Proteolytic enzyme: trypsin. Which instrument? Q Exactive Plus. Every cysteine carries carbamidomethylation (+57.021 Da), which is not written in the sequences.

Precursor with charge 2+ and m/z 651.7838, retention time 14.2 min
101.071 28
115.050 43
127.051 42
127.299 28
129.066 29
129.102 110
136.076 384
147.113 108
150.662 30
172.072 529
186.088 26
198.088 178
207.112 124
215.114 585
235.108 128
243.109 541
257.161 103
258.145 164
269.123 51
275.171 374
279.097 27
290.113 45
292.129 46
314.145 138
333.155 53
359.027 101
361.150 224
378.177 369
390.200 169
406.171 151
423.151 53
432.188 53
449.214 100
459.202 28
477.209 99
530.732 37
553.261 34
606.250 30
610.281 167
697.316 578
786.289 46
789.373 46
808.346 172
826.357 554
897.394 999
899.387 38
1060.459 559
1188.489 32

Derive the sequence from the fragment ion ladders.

The neutral mass calculated from the precursor m/z 651.7838 and charge 2+ is 1301.553 Da.

y ladder as read from the C-terminus, with water plus a proton (19.018) as the base:
y1 147.113: +128.095 = K
y2 275.171: +128.058 = Q
y3 390.200: +115.029 = D
y4 553.261: +163.061 = Y
y5 610.281: +57.020 = G
y6 697.316: +87.035 = S
y7 826.357: +129.041 = E
y8 897.394: +71.037 = A
y9 1060.459: +163.065 = Y
Step from the last y ion to MH+: 242.10 = a gap that fits N + Q (order open)

b series, N-terminal residue first, counted from a proton (1.007):
b(n) 115.050: +114.043 = maybe N, or G + G
b(n) 172.072: +57.022 = G
b(n) 243.109: +71.037 = A
b(n) 406.171: +163.062 = Y
b(n) 477.209: +71.038 = A
b(n) 606.250: +129.041 = E

Partial sequence: (114.043 Da)GAYAESGYDQK.

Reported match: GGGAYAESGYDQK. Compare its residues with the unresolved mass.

GG weighs 114.043, for the gap of 114.043.
Its calculated mass is 1301.552 Da, and the precursor gives 1301.553.

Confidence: 99%
Interpreted peaks: y1 (147.113); y2 (275.171); y3 (390.200); y4 (553.261); y5 (610.281); y6 (697.316); y7 (826.357); y8 (897.394); y9 (1060.459); y9²⁺ (530.732); b2 (115.050); b3 (172.072); b4 (243.109); b5 (406.171); b6 (477.209); b7 (606.250); y1-H2O (129.102); y2-H2O (257.161); y2-NH3 (258.145); y7-H2O (808.346); b6-H2O (459.202); a4 (215.114); a5 (378.177); a6 (449.214); GA internal (129.066); GGA internal (186.088); AY-CO internal (207.112); AY internal (235.108); YD internal (279.097); GAY internal (292.129); SGYD internal (423.151); imm(Q) (101.071); imm(Y) (136.076)